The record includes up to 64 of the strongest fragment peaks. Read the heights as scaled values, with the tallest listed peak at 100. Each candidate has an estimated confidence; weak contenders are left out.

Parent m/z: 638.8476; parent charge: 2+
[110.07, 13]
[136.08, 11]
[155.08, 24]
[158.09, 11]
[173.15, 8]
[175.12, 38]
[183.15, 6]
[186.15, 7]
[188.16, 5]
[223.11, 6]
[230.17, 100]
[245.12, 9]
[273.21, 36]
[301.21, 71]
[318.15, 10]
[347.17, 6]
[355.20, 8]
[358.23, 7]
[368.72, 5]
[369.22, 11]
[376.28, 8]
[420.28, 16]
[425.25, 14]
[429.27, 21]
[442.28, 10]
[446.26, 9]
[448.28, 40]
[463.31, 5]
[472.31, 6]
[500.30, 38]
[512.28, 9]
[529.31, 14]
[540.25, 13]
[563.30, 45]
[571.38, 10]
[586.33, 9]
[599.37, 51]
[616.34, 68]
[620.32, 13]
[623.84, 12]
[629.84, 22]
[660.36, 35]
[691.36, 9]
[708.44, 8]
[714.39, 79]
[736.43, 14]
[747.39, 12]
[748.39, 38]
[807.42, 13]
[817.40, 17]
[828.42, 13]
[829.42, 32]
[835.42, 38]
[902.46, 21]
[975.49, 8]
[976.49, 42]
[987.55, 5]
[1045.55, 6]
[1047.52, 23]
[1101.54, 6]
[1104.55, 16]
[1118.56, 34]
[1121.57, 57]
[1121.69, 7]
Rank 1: (tmt)-AFDGAGSPLGR [99%]
Precursor mass error: +2.5 ppm | Explained intensity: 54% | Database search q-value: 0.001 | Organism: Canis lupus | Precursor neutral mass: 1275.681 Da
Fragment ions: tag ion (230.17), y8 (714.39), b1 (301.21), b3 (563.30), y10 (976.49), b2 (448.28), b6 (748.39), b7 (835.42), y1 (175.12), a1 (273.21), y9 (829.42), prec-H2O++ (629.84), b7-H2O (817.40), a2 (420.28), y4-NH3 (425.25), y5 (529.31), b4 (620.32), a7 (807.42), y1-NH3 (158.09), y4 (442.28), b5 (691.36), y5-NH3 (512.28), y6 (586.33), internal GSPL (355.20), b9 (1045.55)

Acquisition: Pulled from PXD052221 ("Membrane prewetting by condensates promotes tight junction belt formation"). Source organism: Canis lupus familiaris. Sample conditions: strain: MDCK-II. Proteins were subjected to digestion with trypsin. Instrument of acquisition: Orbitrap Fusion Lumos.